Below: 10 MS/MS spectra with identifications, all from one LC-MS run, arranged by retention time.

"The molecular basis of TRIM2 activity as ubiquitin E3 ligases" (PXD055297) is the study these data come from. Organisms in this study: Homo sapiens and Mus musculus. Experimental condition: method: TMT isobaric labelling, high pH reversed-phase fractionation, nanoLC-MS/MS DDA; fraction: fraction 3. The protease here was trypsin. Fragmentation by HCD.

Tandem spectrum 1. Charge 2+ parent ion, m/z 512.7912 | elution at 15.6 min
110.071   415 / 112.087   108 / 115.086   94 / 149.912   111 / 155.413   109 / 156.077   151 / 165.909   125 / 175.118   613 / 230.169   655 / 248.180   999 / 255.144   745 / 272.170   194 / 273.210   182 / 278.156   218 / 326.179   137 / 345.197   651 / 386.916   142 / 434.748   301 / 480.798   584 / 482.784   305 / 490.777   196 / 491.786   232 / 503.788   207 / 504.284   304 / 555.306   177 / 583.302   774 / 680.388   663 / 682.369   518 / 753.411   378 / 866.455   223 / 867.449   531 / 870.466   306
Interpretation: (+229.16)-DTHVAPR - 0.95
Molecular formula: C41[13C]4H74N13[15N]O13
Calculated mass: 1023.5664 Da
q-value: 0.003
Protein: Ubiquitin carboxyl-terminal hydrolase 4 (Usp4, P35123)
Identified fragments:
110.07: imm H
112.09: imm R-NH3
175.12: y1
230.17: tag ion
255.14: y2-NH3
272.17: y2
326.18: y3-NH3
345.20: b1
503.79: precursor-H2O++
504.28: precursor-NH3++
555.31: a3
583.30: b3
680.39: y6
682.37: b4
753.41: b5

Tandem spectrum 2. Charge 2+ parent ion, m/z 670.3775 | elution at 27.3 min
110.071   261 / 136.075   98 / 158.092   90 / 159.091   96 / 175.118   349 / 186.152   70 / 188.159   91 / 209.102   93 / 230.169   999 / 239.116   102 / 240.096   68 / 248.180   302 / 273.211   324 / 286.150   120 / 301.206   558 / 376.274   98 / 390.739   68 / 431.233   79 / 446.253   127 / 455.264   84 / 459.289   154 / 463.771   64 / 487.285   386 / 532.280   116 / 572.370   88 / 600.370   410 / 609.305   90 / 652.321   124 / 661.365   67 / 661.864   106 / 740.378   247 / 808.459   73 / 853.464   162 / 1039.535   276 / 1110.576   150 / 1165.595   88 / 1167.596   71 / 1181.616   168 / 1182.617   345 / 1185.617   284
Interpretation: (+229.16)-AWIAHTQQR - 0.99
Molecular formula: C57[13C]4H95N18[15N]O15
Calculated mass: 1338.7360 Da
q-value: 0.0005
Identified fragments:
110.07: imm H
158.09: y1-NH3
159.09: imm W
175.12: y1
209.10: internal AH
230.17: tag ion
273.21: a1
286.15: y2-NH3
301.21: b1
431.23: y3
446.25: b6-H2O++
455.26: b6++
459.29: a2
487.29: b2
532.28: y4
572.37: a3
600.37: b3
652.32: y5-NH3
661.37: precursor-H2O++
661.86: precursor-NH3++
740.38: y6
808.46: b5
853.46: y7
1039.54: y8

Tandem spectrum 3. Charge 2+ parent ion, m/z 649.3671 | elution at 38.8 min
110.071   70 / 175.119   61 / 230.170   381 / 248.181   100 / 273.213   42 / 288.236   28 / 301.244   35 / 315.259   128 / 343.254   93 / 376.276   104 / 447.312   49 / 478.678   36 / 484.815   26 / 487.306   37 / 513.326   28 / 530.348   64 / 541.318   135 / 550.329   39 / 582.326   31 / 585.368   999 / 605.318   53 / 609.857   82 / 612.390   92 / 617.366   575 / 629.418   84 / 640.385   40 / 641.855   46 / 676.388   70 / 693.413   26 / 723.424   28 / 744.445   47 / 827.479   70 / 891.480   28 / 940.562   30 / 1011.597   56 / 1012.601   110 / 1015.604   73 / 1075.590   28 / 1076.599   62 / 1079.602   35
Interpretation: (+229.16)-LM(+15.99)DVM(+15.99)AK(+229.16) - 0.90
Molecular formula: C50[13C]8H102N10[15N]2O16S2
Calculated mass: 1296.7187 Da
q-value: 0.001
Identified fragments:
230.17: tag ion
315.26: a1
343.25: b1
376.28: y1
447.31: y2
530.35: y3-CH4SO
541.32: b3-CH4SO
605.32: b3
617.37: precursor-CH4SO++
629.42: y4-CH4SO
640.39: b4-CH4SO
676.39: y4-NH3
693.41: y4
744.45: y5-CH4SO
891.48: y6-CH4SO

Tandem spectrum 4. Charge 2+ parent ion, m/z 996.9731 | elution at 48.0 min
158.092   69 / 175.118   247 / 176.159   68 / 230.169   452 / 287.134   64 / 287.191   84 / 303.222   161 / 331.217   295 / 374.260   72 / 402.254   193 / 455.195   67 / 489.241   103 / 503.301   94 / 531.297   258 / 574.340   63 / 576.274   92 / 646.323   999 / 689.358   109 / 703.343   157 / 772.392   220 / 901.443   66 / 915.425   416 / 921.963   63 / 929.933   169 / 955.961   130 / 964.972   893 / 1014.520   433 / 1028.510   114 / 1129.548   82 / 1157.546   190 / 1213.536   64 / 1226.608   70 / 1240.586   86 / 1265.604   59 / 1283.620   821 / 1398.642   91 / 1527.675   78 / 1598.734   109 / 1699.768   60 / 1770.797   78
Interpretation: (+229.16)-TAEDGPDLEM(+15.99)LSGQER - 0.99
Molecular formula: C78[13C]4H134N21[15N]O33S
Calculated mass: 1991.9309 Da
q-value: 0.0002
Protein: Peptidyl-prolyl cis-trans isomerase FKBP8 (Fkbp8, O35465)
Identified fragments:
158.09: y1-NH3
175.12: y1
230.17: tag ion
287.13: y2-NH3
303.22: a1
331.22: b1
374.26: a2
402.25: b2
489.24: y4
503.30: a3
531.30: b3
576.27: y5
646.32: b4
689.36: y6
703.34: b5
772.39: y7-CH4SO
915.43: b7
964.97: precursor-CH4SO++
1014.52: y9-CH4SO
1028.51: b8
1129.55: a9
1157.55: b9
1240.59: b10-CH4SO
1283.62: y12-CH4SO
1398.64: y13-CH4SO
1598.73: y15-CH4SO

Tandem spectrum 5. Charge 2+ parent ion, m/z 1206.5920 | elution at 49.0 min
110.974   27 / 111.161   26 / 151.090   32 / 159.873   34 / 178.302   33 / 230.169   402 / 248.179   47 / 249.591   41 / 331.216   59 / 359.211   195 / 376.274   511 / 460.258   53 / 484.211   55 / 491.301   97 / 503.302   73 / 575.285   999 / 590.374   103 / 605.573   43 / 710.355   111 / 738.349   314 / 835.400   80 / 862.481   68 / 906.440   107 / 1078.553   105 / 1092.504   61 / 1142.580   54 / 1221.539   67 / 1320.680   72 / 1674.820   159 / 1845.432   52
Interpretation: (+229.16)-ETDYPAGEELSESGQVDK(+229.16) - 0.99
Molecular formula: C97[13C]8H164N22[15N]2O40
Calculated mass: 2411.1746 Da
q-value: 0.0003
Protein: C-Jun-amino-terminal kinase-interacting protein 4 (Spag9, Q58A65)
Identified fragments:
230.17: tag ion
331.22: a1
359.21: b1
376.27: y1
460.26: b2
491.30: y2
575.29: b3
590.37: y3
710.36: a4
738.35: b4
835.40: b5
862.48: y6
906.44: b6
1078.55: y8
1092.50: b8
1221.54: b9
1320.68: y10
1674.82: y14

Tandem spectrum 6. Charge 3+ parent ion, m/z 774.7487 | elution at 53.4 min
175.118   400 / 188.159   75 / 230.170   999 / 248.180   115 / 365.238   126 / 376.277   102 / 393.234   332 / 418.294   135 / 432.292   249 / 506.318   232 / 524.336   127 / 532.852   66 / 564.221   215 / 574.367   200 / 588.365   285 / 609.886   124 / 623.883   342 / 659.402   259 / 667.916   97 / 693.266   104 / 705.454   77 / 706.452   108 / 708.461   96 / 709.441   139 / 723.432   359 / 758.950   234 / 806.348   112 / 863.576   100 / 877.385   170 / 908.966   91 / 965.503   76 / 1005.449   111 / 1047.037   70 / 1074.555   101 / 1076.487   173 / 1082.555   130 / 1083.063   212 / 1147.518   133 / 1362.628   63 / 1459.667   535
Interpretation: (+229.16)-YLK(+229.16)PSQAAQAIENC(+57.02)DR - 0.99
Molecular formula: C94[13C]8H166N26[15N]2O31S
Calculated mass: 2321.2204 Da
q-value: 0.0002
Identified fragments:
175.12: y1
230.17: tag ion
365.24: a1
393.23: b1
432.29: b3++
506.32: b2
524.34: b5++
564.22: y4
588.37: b6++
623.88: b7++
659.40: b8++
693.27: y5
723.43: b9++
758.95: b10++
806.35: y6
863.58: b3
877.39: y7
908.97: y14++
965.50: y15++
1005.45: y8
1074.56: b15++
1076.49: y9
1147.52: y10
1459.67: y13

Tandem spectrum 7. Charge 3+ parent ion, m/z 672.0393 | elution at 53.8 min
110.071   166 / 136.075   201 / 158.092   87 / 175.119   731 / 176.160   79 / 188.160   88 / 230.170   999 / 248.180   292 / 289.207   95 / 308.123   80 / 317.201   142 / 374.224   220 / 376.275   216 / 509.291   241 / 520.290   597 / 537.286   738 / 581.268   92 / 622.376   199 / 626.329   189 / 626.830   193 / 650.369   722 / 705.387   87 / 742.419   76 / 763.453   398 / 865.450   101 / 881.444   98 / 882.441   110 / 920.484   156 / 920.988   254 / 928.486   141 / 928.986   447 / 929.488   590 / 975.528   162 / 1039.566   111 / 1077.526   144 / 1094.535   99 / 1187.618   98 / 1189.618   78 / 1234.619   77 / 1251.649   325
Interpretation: (+229.16)-SGYLLPDTK(+229.16)AYGDR - 0.99
Molecular formula: C85[13C]8H146N20[15N]2O27
Calculated mass: 2013.0937 Da
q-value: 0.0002
Identified fragments:
136.08: imm Y
158.09: y1-NH3
175.12: y1
230.17: tag ion
289.21: a1
317.20: b1
374.22: b2
509.29: a3
520.29: y7++
537.29: b3
581.27: y5
622.38: a4
626.33: y9++
626.83: y9++ 13C
650.37: b4
763.45: b5
975.53: b7
1039.57: y7
1234.62: y9-NH3
1251.65: y9

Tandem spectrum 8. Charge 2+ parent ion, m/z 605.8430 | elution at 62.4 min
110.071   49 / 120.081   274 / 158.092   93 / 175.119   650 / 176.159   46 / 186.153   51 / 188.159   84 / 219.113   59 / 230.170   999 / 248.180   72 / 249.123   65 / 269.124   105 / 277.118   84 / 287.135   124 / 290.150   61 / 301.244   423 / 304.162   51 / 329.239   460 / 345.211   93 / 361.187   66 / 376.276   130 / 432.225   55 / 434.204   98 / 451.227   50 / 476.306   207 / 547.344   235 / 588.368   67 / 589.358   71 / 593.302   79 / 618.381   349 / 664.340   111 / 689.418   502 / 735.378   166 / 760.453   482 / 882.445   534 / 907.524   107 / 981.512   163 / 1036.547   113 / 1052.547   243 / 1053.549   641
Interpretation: (+229.16)-VFAAAAFER - 0.99
Molecular formula: C54[13C]4H88N13[15N]O14
Calculated mass: 1209.6709 Da
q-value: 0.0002
Protein: EPM2A-interacting protein 1 (Epm2aip1, Q8VEH5)
Identified fragments:
120.08: imm F
158.09: y1-NH3
175.12: y1
219.11: internal FA
230.17: tag ion
249.12: internal FE-CO
277.12: internal FE
287.14: y2-NH3
290.15: internal FAA
301.24: a1
304.16: y2
329.24: b1
361.19: internal FAAA
434.20: y3-NH3
451.23: y3
476.31: b2
547.34: b3
593.30: y5
618.38: b4
664.34: y6
689.42: b5
735.38: y7
760.45: b6
882.45: y8
907.52: b7

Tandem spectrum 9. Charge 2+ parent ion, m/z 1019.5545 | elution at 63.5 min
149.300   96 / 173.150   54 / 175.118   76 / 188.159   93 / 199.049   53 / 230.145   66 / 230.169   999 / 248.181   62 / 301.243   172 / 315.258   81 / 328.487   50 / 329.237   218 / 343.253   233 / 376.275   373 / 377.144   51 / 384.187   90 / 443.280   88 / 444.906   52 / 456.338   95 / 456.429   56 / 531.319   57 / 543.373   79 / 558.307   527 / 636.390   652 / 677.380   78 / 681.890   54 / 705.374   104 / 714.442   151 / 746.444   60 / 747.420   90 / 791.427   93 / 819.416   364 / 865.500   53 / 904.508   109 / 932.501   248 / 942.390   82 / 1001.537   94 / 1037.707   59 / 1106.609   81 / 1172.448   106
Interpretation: (+229.16)-VNDFNLSPGTQPYK(+229.16) - 0.99
Molecular formula: C87[13C]8H146N20[15N]2O27
Calculated mass: 2037.0937 Da
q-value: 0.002
Protein: Eukaryotic translation initiation factor 2A (Eif2a, Q8BJW6)
Identified fragments:
230.17: tag ion
301.24: a1
329.24: b1
376.28: y1
377.14: internal NDF
384.19: internal PGTQ
443.28: b2
558.31: b3
636.39: y3
677.38: a4
705.37: b4
747.42: y4-NH3
791.43: a5
819.42: b5
865.50: y5
904.51: y6-H2O
932.50: b6
1106.61: y8

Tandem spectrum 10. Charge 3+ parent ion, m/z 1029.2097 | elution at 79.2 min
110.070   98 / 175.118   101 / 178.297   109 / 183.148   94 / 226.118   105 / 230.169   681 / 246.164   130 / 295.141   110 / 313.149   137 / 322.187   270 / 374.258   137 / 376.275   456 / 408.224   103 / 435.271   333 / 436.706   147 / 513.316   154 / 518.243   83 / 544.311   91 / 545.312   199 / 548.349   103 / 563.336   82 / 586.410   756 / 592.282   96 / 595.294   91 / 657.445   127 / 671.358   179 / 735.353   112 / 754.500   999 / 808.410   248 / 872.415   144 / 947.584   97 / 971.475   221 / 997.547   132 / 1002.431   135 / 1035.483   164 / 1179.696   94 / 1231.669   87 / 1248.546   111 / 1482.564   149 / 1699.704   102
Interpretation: (+229.16)-M(+15.99)TEQHYPDPIQSFSPQSIPAPLK(+229.16) - 0.90
Molecular formula: C134[13C]8H219N31[15N]2O41S
Calculated mass: 3084.5996 Da
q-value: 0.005
Protein: Phosphoribosylformylglycinamidine synthase (Pfas, Q5SUR0)
Identified fragments:
110.07: imm H
226.12: internal PQ
230.17: tag ion
295.14: internal SPQ-H2O
313.15: internal SPQ
376.28: y1
436.71: b5++
518.24: b6++
586.41: y3
657.45: y4
671.36: b4-CH4SO
735.35: b4
754.50: y5
808.41: b5-CH4SO
872.42: b5
971.48: b6-CH4SO
1035.48: b6
1231.67: y20-NH3++